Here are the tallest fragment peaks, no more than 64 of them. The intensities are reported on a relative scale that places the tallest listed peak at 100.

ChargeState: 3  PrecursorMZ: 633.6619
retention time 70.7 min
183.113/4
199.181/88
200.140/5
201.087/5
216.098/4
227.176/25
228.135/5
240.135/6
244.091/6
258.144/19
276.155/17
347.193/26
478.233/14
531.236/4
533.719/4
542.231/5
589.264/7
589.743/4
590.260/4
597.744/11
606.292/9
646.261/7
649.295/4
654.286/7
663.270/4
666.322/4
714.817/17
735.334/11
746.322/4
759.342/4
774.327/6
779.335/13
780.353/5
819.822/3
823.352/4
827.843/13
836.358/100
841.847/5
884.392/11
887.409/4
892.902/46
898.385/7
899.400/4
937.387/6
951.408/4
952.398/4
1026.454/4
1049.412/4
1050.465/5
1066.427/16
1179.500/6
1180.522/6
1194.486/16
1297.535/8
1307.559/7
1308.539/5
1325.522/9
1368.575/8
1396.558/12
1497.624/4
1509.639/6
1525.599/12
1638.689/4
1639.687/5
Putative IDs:
1. QVIAGVGTLEQEHAQYR (60%)
2. anything else (40%)
Neutral mass: 1897.964 Da
Identified fragments:
  200.14 a2
  228.14 b2
  666.32 y11^2
Looks chimeric with: ILNEMRDQYEQMAEK/3 at m/z 633.30, with b2 227.18, y2 276.16, y3 347.19, y4 478.23, y5 606.29, y6 735.33, y8 1026.45

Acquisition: The sample comes from Mus musculus. Digest: trypsin. MS/MS on Orbitrap Exploris 480, fragmentation by HCD.